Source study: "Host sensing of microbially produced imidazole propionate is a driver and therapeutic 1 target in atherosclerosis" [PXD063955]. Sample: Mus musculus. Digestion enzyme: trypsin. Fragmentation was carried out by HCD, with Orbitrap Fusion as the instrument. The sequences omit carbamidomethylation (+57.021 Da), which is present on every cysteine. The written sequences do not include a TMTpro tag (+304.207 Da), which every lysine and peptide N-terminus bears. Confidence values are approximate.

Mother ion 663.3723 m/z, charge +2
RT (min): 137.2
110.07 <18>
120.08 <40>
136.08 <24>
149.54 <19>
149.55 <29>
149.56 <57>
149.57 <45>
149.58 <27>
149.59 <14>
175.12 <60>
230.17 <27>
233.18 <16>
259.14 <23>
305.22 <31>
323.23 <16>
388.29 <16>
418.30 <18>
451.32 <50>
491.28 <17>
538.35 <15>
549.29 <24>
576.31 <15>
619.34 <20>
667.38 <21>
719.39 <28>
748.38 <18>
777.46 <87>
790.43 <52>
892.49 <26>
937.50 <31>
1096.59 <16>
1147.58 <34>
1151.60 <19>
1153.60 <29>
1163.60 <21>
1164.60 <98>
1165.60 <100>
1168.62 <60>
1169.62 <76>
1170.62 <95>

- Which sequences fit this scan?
    EDVAAFITR [0.99]

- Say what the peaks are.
  777.46 → y7
175.12 → y1
790.43 → b5
120.08 → immonium F
305.22 → intact tag
937.50 → b6
719.39 → b4
892.49 → y8
549.29 → b2
259.14 → y2-NH3

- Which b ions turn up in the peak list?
  b2, b4, b5 and b6.